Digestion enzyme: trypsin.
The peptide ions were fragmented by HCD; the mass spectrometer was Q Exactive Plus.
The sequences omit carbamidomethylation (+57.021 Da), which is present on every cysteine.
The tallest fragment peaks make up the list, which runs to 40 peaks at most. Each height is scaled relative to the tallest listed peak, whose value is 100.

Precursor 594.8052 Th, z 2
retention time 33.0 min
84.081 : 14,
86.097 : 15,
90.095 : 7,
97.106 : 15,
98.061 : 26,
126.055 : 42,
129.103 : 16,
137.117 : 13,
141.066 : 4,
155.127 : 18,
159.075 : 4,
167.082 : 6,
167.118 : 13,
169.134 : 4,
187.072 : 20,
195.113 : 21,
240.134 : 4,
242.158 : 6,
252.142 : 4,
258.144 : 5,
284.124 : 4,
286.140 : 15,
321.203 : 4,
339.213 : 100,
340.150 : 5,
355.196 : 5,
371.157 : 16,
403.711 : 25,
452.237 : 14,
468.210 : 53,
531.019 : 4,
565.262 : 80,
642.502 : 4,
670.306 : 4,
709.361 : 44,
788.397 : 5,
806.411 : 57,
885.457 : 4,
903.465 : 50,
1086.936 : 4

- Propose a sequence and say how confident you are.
  * ADVPPPSADPSK(+8) (0.99)

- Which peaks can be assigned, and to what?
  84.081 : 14 ?,
86.097 : 15 ?,
90.095 : 7 ?,
97.106 : 15 ?,
98.061 : 26 ?,
126.055 : 42 ?,
129.103 : 16 ?,
137.117 : 13 y1-H2O,
141.066 : 4 ?,
155.127 : 18 y1,
159.075 : 4 a2,
167.082 : 6 ?,
167.118 : 13 int(PP-CO),
169.134 : 4 ?,
187.072 : 20 b2,
195.113 : 21 int(PP),
240.134 : 4 ?,
242.158 : 6 y2,
252.142 : 4 ?,
258.144 : 5 a3,
284.124 : 4 int(ADP),
286.140 : 15 b3,
321.203 : 4 y3-H2O,
339.213 : 100 y3,
340.150 : 5 ?,
355.196 : 5 ?,
371.157 : 16 int(PSAD),
403.711 : 25 y8++,
452.237 : 14 y9++,
468.210 : 53 int(PPSAD),
531.019 : 4 ?,
565.262 : 80 int(PPPSAD),
642.502 : 4 ?,
670.306 : 4 ?,
709.361 : 44 y7,
788.397 : 5 y8-H2O,
806.411 : 57 y8,
885.457 : 4 y9-H2O,
903.465 : 50 y9,
1086.936 : 4 ?

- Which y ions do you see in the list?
  y1, y2, y3, y7, y8 and y9.

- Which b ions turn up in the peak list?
  b2 and b3.

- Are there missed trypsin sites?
  None.

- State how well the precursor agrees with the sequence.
  Against the calculated m/z of 594.8030, the error is +3.8 ppm.